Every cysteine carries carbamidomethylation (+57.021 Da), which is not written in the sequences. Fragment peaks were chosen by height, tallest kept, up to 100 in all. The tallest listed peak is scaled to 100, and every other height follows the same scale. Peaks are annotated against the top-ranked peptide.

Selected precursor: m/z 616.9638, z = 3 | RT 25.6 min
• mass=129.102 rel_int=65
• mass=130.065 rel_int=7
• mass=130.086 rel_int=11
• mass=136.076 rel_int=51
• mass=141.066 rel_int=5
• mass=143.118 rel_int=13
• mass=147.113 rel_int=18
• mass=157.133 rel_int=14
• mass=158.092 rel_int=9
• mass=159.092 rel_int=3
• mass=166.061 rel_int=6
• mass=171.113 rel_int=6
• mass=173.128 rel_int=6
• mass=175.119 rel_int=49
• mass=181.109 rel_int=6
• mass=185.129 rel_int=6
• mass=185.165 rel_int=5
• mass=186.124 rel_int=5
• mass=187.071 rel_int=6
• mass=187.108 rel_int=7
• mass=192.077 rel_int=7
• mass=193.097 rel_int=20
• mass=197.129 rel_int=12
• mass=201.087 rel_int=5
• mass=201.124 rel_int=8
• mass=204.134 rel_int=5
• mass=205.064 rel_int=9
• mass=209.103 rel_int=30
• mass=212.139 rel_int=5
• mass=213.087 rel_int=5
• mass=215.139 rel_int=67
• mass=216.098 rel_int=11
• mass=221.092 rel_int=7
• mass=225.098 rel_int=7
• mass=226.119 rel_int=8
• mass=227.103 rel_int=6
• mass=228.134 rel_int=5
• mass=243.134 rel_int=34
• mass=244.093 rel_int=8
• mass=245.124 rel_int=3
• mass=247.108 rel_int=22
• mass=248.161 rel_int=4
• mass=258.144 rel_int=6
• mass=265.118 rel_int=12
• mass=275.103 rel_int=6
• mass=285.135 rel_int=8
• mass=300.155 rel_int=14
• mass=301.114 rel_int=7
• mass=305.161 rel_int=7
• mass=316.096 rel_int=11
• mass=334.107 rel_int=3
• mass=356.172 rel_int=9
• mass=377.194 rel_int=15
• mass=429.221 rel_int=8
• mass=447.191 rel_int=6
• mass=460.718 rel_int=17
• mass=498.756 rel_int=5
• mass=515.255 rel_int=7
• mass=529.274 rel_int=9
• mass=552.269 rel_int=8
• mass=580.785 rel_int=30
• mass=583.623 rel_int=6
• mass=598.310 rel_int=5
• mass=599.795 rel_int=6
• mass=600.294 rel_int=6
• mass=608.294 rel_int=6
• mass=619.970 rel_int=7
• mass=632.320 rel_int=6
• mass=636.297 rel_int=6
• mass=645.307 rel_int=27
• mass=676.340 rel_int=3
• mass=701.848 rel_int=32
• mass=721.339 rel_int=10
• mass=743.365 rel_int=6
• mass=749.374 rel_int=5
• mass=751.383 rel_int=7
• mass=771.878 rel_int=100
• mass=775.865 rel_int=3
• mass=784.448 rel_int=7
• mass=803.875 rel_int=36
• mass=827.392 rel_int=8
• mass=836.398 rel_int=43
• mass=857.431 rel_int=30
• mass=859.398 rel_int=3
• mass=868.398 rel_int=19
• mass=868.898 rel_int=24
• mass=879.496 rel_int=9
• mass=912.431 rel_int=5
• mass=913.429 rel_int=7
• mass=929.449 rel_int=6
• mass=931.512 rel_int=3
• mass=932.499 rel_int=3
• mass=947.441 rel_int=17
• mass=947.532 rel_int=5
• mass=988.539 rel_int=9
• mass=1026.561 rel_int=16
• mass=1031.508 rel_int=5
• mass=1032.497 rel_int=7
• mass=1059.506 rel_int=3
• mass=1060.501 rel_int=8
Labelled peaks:
175.12 y1
721.34 y5
947.44 y7
552.27 y8++
580.79 y9++
645.31 y10++
701.85 y11++
803.88 y13++
868.40 y14++
243.13 b2
300.16 b3
447.19 b4
158.09 y1-NH3
245.12 y2-NH3
636.30 y10-H2O++
771.88 y13-CH4SO++
836.40 y14-CH4SO++
859.40 y14-H2O++
215.14 a2
316.10 internal-EGM(+15.99)-H2O
334.11 internal-EGM(+15.99)
159.09 Imm-W
868.90 y14++ iso1
Possible identities:
#1 IEGM(+15.99)IEGRPEWCISR: secure, 99%
Theoretical neutral mass: 1847.8658 Da
Mass error: +2.0 ppm
Explained intensity: 43%
Bond coverage: 10 of 14
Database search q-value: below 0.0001
Protein match: Isoleucine--tRNA ligase (ileS, B6EMY6)
Protein's organism: Aliivibrio salmonicida
Order taken from the database: P9-E10, W11-S14

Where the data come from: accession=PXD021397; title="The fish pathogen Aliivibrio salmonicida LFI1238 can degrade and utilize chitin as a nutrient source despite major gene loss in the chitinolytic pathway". Sample from Aliivibrio salmonicida LFI1238. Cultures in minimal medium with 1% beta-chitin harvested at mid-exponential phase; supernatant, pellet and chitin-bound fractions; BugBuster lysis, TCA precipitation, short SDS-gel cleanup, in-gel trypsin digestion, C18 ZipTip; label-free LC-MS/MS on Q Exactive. Sample conditions: strain: LFI1238; medium: minimal medium with 1% beta-chitin as sole carbon source; time: mid-exponential phase. The proteins had been digested by trypsin. The fragmentation method was HCD, and the measurements were made on Q Exactive.